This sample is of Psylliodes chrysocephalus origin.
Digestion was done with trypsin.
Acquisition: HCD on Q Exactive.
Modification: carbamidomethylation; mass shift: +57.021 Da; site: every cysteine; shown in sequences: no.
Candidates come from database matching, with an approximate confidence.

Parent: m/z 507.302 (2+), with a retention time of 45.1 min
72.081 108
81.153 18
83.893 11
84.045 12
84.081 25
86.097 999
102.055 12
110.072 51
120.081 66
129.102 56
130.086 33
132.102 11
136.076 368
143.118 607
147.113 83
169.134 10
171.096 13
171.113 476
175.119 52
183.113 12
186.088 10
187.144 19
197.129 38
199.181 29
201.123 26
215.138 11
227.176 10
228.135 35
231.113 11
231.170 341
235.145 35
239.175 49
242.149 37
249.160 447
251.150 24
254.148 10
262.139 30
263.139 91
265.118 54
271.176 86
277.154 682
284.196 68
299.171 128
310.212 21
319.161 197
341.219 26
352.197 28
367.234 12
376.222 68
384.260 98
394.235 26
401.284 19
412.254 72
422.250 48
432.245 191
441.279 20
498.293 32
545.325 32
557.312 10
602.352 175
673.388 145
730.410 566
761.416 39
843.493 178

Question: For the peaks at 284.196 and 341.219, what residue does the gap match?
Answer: The match is glycine (G): gap 57.023, residue mass 57.021.

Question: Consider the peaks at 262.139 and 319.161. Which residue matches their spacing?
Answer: A difference of 57.022 is observed; it matches glycine (G), residue mass 57.021.

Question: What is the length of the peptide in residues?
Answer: Residue count: 11.

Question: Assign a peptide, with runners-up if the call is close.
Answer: GLLGAGIIGDK
Chance of being right: 99%
Next best: none

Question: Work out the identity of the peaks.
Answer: 84.081 is K-NH3 immonium, 86.097 is L/I immonium, 129.102 is y1-H2O, 130.086 is y1-NH3, 143.118 is a2, 147.113 is y1, 171.113 is b2, 186.088 is int(GAG), 199.181 is int(LL-CO), 227.176 is int(LL), 242.149 is int(LGA), 262.139 is y2, 284.196 is b3, 299.171 is int(LGAG), 319.161 is y3, 341.219 is b4, 384.260 is a5, 412.254 is b5, 422.250 is y9++, 432.245 is y4, 498.293 is p-H2O++, 545.325 is y5, 602.352 is y6, 673.388 is y7, 730.410 is y8, 843.493 is y9

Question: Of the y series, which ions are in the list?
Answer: y1, y2, y3, y4, y5, y6, y7, y8 and y9.

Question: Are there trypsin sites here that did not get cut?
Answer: Missed cleavages: none.

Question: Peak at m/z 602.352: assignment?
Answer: m/z 602.352 corresponds to y6, i.e. the last 6 residues (GIIGDK), charge 1+.

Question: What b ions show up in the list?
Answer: b2, b3, b4 and b5.